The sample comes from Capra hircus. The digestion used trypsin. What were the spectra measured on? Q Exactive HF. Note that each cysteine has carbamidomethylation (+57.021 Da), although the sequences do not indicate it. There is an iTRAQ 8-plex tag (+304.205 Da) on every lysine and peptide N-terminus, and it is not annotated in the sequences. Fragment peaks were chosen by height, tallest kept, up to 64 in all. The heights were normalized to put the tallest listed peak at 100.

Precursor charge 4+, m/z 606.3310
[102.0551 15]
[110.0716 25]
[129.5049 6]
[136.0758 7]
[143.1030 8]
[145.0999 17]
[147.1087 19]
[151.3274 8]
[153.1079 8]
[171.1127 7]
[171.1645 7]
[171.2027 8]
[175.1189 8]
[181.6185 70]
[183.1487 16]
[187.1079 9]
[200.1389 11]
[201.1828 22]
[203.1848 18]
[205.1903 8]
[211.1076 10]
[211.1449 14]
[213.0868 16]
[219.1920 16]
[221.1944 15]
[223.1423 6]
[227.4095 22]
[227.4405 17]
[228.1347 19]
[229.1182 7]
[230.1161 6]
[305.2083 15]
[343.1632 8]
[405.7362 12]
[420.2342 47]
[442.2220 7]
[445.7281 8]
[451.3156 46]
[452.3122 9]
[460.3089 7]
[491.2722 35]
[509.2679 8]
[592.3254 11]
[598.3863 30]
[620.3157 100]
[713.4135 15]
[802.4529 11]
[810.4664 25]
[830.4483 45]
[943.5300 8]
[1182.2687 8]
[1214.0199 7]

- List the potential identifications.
  1) N[+0.9840]AEPLINLDVNNPDFK (99%)

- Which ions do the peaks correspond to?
  102.0551 imm(E), 183.1487 internal PL-CO, 200.1389 internal IN-CO, 211.1449 internal PL, 213.0868 internal PD, 228.1347 internal IN, 229.1182 internal LD, 305.2083 intact tag, 405.7362 y4²⁺, 420.2342 b1, 451.3156 y1, 491.2722 b2, 592.3254 a3, 598.3863 y2, 620.3157 b3, 713.4135 y3, 802.4529 a5, 810.4664 y4, 830.4483 b5, 943.5300 b6

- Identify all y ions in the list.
  y1, y2, y3 and y4.

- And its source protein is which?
  RNA transcription, translation and transport factor protein (RTRAF, A0A452F5I1), residues 117 to 132.

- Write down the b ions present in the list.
  b1, b2, b3, b5 and b6.